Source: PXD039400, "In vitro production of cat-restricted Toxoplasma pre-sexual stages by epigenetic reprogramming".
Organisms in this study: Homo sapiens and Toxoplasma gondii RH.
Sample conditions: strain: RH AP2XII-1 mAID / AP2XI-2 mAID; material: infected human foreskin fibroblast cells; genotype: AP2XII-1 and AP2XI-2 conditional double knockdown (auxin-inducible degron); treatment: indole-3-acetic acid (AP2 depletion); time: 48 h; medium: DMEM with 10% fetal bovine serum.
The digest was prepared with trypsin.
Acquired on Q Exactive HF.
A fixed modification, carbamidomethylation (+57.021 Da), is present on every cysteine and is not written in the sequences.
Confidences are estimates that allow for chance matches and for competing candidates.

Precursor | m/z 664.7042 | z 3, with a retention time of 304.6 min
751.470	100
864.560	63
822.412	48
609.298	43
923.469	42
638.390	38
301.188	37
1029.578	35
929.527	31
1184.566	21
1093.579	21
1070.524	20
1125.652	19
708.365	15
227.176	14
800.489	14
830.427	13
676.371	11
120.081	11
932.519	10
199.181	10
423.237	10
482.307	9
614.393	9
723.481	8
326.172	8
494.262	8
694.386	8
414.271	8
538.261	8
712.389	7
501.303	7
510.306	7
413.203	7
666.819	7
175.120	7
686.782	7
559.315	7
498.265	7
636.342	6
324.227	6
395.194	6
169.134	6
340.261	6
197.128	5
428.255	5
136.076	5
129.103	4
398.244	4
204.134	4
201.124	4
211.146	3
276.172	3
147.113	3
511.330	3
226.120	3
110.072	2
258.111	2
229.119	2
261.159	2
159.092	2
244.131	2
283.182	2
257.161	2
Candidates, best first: {"ILLIGGGIANFTNVADTFR": 0.99}
Chemical formula: C91H146N24O26 | Share of listed intensity explained: 30% | Protein match: ATP citrate synthase (BN1205_064300, B9Q7D3) | Position in protein: 423-441 | Protein's organism: Toxoplasma gondii | Order not shown by the fragments: I4-A9, T17-F18
Peak identities:
175.12,y1 +R
423.24,y3 +TF
538.26,y4 +D
609.30,y5 +A
708.37,y6 +V
822.41,y7 +N
923.47,y8 +T
1070.52,y9 +F
1184.57,y10 +N
227.18,b2 +IL
340.26,b3 +L
199.18,a2
120.08,imm F
Probably co-isolated: KADLPLIIPVESVLSIPGK [z=3] - y1 147.11, y2 204.13, y3 301.19, y4 414.27, y5 501.30, y6 614.39, b6 638.39, b7 751.47, y8 800.49, b8 864.56, y9 929.53, y11 1125.65